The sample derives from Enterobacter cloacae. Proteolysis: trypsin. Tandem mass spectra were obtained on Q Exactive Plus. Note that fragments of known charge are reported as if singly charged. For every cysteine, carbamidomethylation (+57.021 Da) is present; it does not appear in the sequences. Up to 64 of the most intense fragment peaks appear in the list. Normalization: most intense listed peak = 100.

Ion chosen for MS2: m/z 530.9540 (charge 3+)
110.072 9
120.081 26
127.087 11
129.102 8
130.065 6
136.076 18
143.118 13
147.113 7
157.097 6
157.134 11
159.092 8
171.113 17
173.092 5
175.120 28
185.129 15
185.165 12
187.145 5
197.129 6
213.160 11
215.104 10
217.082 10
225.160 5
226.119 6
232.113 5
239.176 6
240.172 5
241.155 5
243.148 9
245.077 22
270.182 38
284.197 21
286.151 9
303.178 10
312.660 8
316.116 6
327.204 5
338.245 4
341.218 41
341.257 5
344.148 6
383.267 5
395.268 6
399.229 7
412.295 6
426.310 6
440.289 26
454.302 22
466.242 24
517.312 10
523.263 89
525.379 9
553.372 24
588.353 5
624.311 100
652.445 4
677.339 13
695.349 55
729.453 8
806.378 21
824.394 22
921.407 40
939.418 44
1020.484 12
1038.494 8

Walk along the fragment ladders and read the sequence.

Precursor m/z = 530.9540, charge = 3+, neutral mass = 1589.840 Da.

Stepping through the y ions from the C-terminus, beginning from water plus a proton (19.018):
y1 175.120: +156.102 = R
y2 303.178: +128.058 = Q
y3 466.242: +163.064 = Y
y4 523.263: +57.021 = G
y5 624.311: +101.048 = T
y6 695.349: +71.038 = A
y7 824.394: +129.045 = E
y8 939.418: +115.024 = D
y9 1038.494: +99.076 = V
Interval from the last y ion to the full peptide (MH+): 552.35 = a stretch that the mass alone does not identify

Starting from a proton (1.007), the b series reads from the N-terminus:
b(n) 157.097: +156.090 = perhaps R, or G + V (order unknown)
b(n) 270.182: +113.085 = L/I
b(n) 440.289: +170.107 = perhaps A + V, or G + L/I (order unknown)
b(n) 553.372: +113.083 = L/I
b(n) 652.445: +99.073 = V

The steps fix <gap 156.090>L<gap 170.107>LVDEATGYQR, where a mass stands for residues that they leave open. Read L as L or I.

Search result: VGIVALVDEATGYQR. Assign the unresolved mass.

VG weighs 156.090, for the gap of 156.090.
VA weighs 170.106, for the gap of 170.107.
Peptide mass: 1589.841 Da (calculated).

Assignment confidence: confident
Explained peaks: 129.102: a2, 136.076: Y immonium, 143.118: int. GI-CO, 157.097: b2, 157.134: int. AL-CO, 171.113: int. GI, 173.092: int. AT, 175.120: y1, 185.129: int. AL, 185.165: int. IV-CO, 213.160: int. IV, 215.104: int. VD, 217.082: int. DE-CO, 245.077: int. DE, 270.182: b3, 284.197: int. IVA, 286.151: y2-NH3, 303.178: y2, 312.660: y5++, 316.116: int. DEA, 341.218: int. GIVA, 344.148: int. VDE, 383.267: int. VALV, 412.295: a5, 440.289: b5, 466.242: y3, 523.263: y4, 525.379: a6, 553.372: b6, 624.311: y5, 652.445: b7, 677.339: y6-H2O, 695.349: y6, 806.378: y7-H2O, 824.394: y7, 921.407: y8-H2O, 939.418: y8, 1020.484: y9-H2O, 1038.494: y9